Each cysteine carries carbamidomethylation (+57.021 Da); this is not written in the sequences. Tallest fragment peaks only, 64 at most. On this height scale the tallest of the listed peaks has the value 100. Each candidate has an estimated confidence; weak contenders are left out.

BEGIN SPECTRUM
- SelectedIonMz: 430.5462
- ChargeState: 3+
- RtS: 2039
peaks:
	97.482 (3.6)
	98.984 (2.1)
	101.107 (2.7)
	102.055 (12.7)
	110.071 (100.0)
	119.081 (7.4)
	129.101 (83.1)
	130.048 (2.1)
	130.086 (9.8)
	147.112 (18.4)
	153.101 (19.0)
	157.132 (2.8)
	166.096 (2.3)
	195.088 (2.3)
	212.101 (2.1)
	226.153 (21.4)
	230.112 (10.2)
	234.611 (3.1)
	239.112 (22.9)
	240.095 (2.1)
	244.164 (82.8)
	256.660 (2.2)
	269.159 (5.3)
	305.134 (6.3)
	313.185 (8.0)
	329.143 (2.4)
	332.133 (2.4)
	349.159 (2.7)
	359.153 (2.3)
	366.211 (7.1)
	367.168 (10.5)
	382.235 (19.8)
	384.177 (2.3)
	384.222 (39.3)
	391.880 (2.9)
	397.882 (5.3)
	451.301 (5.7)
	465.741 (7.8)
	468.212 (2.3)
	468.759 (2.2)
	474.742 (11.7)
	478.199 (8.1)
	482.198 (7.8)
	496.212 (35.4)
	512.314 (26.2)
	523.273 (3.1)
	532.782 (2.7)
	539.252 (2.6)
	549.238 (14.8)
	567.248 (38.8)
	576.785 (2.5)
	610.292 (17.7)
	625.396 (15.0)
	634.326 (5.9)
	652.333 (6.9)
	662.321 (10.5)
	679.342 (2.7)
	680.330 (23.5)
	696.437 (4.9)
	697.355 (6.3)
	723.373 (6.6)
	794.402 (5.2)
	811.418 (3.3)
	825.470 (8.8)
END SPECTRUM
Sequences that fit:
1) HTQEALKAS(ph)PK (confidence 0.99)
Modified residues: phosphorylation on S9
Monoisotopic mass: 1288.6177 Da
Matched intensity: 84%
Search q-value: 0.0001
Neutral mass: 1288.617 Da
Order not fixed by the main ion series: A8-S9
Labelled peaks:
- 101.107: imm K
- 102.055: imm E
- 110.071: imm H
- 129.101: y1-H2O
- 130.086: y1-NH3
- 147.112: y1
- 212.101: int. TQ-H2O
- 226.153: y2-H2O
- 230.112: int. TQ
- 239.112: b2
- 240.095: b4-NH3^2+
- 244.164: y2
- 256.660: y5-H3PO4^2+
- 313.185: y3-H3PO4
- 329.143: int. QEA
- 349.159: b3-H2O
- 359.153: int. TQE
- 367.168: b3
- 384.222: y4-H3PO4
- 397.882: p-H3PO4^3+
- 474.742: b9-H3PO4^2+
- 478.199: b4-H2O
- 482.198: y4
- 496.212: b4
- 512.314: y5-H3PO4
- 523.273: b10-H3PO4^2+
- 539.252: a5
- 549.238: b5-H2O
- 567.248: b5
- 576.785: y10^2+
- 610.292: y5
- 625.396: y6-H3PO4
- 652.333: a6
- 662.321: b6-H2O
- 680.330: b6
- 696.437: y7-H3PO4
- 723.373: y6
- 825.470: y8-H3PO4

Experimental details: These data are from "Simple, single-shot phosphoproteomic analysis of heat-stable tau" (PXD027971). Species listed for the study: Macaca mulatta and Rattus norvegicus. The peptides result from digestion with trypsin. Instrument | Q Exactive.